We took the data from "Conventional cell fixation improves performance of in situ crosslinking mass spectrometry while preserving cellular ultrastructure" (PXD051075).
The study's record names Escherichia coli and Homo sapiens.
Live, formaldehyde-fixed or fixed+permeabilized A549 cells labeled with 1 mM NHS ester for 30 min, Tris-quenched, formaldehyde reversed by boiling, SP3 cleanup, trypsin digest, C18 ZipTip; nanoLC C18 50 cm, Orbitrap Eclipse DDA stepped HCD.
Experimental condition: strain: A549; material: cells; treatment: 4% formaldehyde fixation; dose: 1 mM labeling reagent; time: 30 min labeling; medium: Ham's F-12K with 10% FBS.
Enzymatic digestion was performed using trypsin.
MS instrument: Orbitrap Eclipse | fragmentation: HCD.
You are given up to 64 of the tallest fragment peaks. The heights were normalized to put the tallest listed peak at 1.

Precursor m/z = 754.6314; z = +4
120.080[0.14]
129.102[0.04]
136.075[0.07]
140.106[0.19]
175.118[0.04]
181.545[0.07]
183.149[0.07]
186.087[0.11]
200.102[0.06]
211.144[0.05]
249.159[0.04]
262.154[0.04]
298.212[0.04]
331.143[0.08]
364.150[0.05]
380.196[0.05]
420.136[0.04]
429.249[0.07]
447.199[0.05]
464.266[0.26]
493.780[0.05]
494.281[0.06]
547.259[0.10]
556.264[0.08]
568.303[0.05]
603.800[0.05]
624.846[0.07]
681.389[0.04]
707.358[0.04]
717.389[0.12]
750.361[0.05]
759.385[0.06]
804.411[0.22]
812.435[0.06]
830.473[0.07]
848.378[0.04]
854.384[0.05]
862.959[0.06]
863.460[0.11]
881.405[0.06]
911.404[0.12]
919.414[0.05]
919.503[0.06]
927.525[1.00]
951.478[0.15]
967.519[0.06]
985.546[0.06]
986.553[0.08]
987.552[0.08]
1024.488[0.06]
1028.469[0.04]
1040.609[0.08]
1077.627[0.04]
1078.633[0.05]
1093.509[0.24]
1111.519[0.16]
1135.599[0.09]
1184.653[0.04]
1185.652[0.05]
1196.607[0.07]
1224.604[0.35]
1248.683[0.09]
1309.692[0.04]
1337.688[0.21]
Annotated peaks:
y7+ 804.411
y8+ 951.478
F immonium 120.080
y14++ isotope 863.460
y9+ 1135.599
y10+ 1248.683
b3+ 331.143
int(PFK[Propionyl]) 429.249
y10++ 624.846
y14++ 862.959
b2+ 200.102
y15++ 919.503
b6+ 759.385
y13++ 812.435
y9++ 568.303
int(TDF) 364.150
b6++ 380.196
b7+ 919.414
int(C[Carbamidomethyl]MQ) 420.136
y1-H2O+ 129.102
int(PFK[Propionyl]C[Carbamidomethyl]MQ) 848.378
y11++ 681.389
y6+ 707.358
ID: QAMPFK[Propionyl]C[Carbamidomethyl]MQLTDFILK[Propionyl]FPHSAHQK 0.90
PTMs: propionylation on K6, carbamidomethylation on C7 and propionylation on K16; Precursor mass error: -0.1 ppm; From protein: Large ribosomal subunit protein eL14 (RPL14, P50914); Protein positions: 48-71; Organism: Homo sapiens; Observed mass: 3014.496 Da